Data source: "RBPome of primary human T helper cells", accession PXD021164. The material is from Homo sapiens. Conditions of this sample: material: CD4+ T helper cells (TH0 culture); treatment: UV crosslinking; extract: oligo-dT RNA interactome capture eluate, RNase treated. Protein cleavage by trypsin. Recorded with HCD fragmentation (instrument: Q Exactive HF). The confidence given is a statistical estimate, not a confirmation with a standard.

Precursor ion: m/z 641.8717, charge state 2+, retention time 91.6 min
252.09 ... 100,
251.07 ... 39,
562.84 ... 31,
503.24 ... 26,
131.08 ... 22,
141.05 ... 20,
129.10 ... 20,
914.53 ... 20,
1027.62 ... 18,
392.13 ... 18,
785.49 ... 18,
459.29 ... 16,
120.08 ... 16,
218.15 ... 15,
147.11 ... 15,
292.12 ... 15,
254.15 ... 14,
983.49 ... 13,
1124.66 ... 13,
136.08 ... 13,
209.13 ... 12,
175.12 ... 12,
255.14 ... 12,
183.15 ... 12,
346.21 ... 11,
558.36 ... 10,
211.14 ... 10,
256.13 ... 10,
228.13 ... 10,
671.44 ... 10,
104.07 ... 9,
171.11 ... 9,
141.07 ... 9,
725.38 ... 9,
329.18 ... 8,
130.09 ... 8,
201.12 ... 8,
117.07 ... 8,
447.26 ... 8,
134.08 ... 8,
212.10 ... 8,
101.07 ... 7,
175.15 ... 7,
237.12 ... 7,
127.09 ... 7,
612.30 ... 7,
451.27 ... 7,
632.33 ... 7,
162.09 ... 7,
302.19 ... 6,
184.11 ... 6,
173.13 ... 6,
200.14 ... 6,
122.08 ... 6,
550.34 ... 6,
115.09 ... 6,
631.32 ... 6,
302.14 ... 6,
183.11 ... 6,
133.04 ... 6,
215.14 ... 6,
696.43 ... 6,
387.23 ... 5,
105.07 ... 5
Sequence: [+57.0215]-TPLENLVLQAK (prob. 85%)
Formula: C57H99N15O18; Calculated mass: 1281.7293 Da; Mass error: -0.3 ppm; Bond coverage: 10 of 10; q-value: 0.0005; Stretches of unproven order: none
Peak labels: 101.07 -> imm(Q), 129.10 -> y1-18, 130.09 -> y1-17, 131.08 -> a1, 147.11 -> y1, 200.14 -> y2-18, 201.12 -> y2-17, 218.15 -> y2, 228.13 -> a2, 256.13 -> b2, 329.18 -> y3-17, 346.21 -> y3, 459.29 -> y4, 558.36 -> y5, 562.84 -> y10^2, 612.30 -> b5, 671.44 -> y6, 725.38 -> b6, 785.49 -> y7, 914.53 -> y8, 1027.62 -> y9, 1124.66 -> y10